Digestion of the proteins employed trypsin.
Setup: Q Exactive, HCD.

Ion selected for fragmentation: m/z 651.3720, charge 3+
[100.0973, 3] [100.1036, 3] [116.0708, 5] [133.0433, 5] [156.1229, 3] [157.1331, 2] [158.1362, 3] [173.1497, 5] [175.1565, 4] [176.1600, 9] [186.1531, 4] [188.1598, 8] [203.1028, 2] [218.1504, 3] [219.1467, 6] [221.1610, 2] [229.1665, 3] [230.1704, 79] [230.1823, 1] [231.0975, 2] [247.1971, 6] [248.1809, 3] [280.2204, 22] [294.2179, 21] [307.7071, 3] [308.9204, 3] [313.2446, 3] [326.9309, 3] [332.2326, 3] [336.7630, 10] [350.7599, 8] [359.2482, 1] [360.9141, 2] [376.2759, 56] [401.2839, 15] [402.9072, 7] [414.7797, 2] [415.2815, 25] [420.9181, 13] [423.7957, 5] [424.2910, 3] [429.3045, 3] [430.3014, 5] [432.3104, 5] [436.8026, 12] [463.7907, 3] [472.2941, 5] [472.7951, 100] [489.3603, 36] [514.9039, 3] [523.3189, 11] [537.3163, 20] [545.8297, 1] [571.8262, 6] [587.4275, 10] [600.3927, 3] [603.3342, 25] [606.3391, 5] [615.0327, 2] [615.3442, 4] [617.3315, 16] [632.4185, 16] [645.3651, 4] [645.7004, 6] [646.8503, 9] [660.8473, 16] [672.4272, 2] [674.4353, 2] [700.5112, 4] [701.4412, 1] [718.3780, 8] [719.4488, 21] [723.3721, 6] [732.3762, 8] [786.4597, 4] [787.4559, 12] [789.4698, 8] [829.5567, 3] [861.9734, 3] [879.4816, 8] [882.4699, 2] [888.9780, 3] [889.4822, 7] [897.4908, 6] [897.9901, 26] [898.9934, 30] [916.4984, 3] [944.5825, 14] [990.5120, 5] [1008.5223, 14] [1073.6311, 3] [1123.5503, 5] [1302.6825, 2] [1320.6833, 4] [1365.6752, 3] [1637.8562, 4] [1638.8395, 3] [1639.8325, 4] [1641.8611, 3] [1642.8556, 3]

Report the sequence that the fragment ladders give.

The 3+ precursor at m/z 651.3720 corresponds to a neutral mass of 1951.094 Da.

The y ladder begins at 19.018 (water plus a proton) and is read from the C-terminus:
y1 376.2759: +357.2581 = K(+229.16)
y2 489.3603: +113.0844 = L/I
y4 719.4488: +230.0885 = a mass that would fit E + T
y5 879.4816: +160.0328 = C(+57.02)
y6 1008.5223: +129.0407 = E
y7 1123.5503: +115.0280 = D
y9 1365.6752: +242.1249 = a mass that would fit E + L/I
What is left from the last y ion to MH+: 586.43 = K(+229.16) with the terminal +229.16

b series, N-terminal residue first, counted from a proton (1.007):
b1 587.4275: +586.4202 = K(+229.16) with the terminal +229.16
b2 700.5112: +113.0837 = L/I
b3 829.5567: +129.0455 = E
b4 944.5825: +115.0258 = D
b5 1073.6311: +129.0486 = E

Together the steps give [TMT6plex]-K[TMT6plex]LEDEC[Carbamidomethyl][230.0885 Da]LK[TMT6plex], with each open stretch written as its mass. Each L may be isoleucine.

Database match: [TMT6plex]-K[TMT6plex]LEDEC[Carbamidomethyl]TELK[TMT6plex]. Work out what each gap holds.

230.0885 = TE (calculated 230.090)
Whole peptide: calculated 1951.090 Da, measured 1951.094.

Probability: 99%
Fragment matches: 472.7951 b4++, 230.1704 cleaved tag, 376.2759 y1+, 489.3603 y2+, 415.2815 b3++, 294.2179 b1++, 719.4488 y4+, 537.3163 b5++, 617.3315 b6++, 1008.5223 y6+, 944.5825 b4+, 587.4275 b1+, 732.3762 b8++, 879.4816 y5+, 350.7599 b2++, 723.3721 b8-H2O++, 645.7004 precursor-NH3+++, 1123.5503 y7+, 990.5120 y6-H2O+, 133.0433 Imm-C(cam), 645.3651 precursor-H2O+++, 700.5112 b2+, 829.5567 b3+, 1365.6752 y9+, 1073.6311 b5+, 600.3927 y3-H2O+, 463.7907 b4-H2O++, 203.1028 int TE-CO, 231.0975 int TE, 701.4412 y4-H2O+, 359.2482 y1-NH3+